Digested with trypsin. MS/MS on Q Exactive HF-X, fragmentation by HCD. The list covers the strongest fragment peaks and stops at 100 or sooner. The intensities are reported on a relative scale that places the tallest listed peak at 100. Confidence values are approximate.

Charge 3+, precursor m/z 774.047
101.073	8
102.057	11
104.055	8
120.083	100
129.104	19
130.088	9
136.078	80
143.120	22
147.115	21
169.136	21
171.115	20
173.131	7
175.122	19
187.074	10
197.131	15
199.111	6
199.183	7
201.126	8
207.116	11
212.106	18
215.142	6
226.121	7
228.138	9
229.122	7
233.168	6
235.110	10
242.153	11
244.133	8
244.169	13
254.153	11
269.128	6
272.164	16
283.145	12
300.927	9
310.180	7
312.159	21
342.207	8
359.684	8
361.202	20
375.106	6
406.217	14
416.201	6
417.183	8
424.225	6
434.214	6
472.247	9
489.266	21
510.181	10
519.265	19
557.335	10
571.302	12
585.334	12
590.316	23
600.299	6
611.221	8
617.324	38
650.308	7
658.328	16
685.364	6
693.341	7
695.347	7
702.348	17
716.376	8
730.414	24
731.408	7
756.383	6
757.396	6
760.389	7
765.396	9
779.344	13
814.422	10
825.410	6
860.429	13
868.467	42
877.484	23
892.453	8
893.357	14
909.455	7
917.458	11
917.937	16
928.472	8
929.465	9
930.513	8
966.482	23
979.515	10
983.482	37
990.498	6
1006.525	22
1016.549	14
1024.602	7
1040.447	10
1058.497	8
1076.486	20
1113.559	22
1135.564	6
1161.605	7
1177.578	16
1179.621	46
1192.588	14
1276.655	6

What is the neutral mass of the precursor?
2319.119 Da [(m/z − 1.00728) × 3].

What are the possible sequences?
DKDLLMSNPNGEEFLQQWR [99%]

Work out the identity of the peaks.
y1 +R (175.122); y2 +W (361.202); y3 +Q (489.266); y4 +Q (617.324); y5 +L (730.414); y6 +F (877.484); y7 +E (1006.525); y8 +E (1135.564); y9 +G (1192.588); y11^2 +PN (702.348); b2 +DK (244.133); b4 +DL (472.247); b5 +L (585.334); b6 +M (716.376); b8 +SN (917.458); y4-NH3 (600.299); y11-H2O^2 (693.341); b2-H2O (226.121); a5 (557.335); internal PNG (269.128); internal DLL (342.207); imm(Q) (101.073); imm(E) (102.057); imm(M) (104.055); imm(F) (120.083)

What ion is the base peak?
That peak, m/z 120.083, is imm(F): the immonium ion of phenylalanine.

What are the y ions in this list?
y1, y2, y3, y4, y5, y6, y7, y8, y9 and y11.

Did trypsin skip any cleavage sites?
It contains 1, located after K2.